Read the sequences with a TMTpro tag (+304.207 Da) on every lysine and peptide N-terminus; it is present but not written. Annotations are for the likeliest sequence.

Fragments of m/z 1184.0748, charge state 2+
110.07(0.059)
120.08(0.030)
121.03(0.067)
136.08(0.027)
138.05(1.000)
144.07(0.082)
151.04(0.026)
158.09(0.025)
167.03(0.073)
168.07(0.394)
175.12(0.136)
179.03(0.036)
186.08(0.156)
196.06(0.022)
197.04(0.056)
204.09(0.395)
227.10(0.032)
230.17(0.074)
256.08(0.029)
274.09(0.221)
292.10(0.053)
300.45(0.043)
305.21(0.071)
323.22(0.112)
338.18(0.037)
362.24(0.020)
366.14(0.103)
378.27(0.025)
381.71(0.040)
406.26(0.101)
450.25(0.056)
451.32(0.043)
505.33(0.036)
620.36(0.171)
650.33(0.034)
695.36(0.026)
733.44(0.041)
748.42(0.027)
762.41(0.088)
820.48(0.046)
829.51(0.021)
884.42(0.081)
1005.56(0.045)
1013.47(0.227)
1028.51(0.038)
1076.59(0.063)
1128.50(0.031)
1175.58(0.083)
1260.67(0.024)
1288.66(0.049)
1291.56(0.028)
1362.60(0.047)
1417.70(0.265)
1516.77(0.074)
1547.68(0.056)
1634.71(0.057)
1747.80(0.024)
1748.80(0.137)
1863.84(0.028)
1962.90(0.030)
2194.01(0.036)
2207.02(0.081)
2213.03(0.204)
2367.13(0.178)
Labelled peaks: [(175.12, "y1+ +R"), (450.25, "y3+ +FQ"), (650.33, "y5+ +AE"), (884.42, "y7+ +AY"), (1013.47, "y8+ +E"), (1128.50, "y9+ +D"), (1291.56, "y10+ +Y"), (1362.60, "y11+ +A"), (1547.68, "y13+ +GQ"), (1634.71, "y14+ +S"), (1747.80, "y15+ +L"), (406.26, "b1+ +T"), (505.33, "b2+ +V"), (620.36, "b3+ +D"), (733.44, "b4+ +L"), (820.48, "b5+ +S"), (1005.56, "b7+ +GQ"), (1076.59, "b8+ +A"), (158.09, "y1-NH3+"), (378.27, "a1+"), (2367.13, "p+"), (120.08, "Imm-F"), (136.08, "Imm-Y"), (305.21, "tag ion")]
First choice: TVDLSGQAYDEAYAEFQR, 0.99
Modifications: only the fixed ones; Residues whose order the peaks leave open: G6-Q7, A12-Y13, A14-E15, F16-Q17

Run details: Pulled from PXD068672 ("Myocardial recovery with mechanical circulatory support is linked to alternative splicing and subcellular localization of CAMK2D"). The sample originates from Homo sapiens. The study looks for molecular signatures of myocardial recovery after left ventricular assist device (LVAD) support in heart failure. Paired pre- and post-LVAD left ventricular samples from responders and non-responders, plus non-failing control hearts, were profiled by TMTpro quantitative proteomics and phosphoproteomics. Proteolysis was carried out with trypsin. The measurements were made on Q Exactive HF-X. Fragment peaks have been charge-reduced to 1+ wherever their charge could be determined.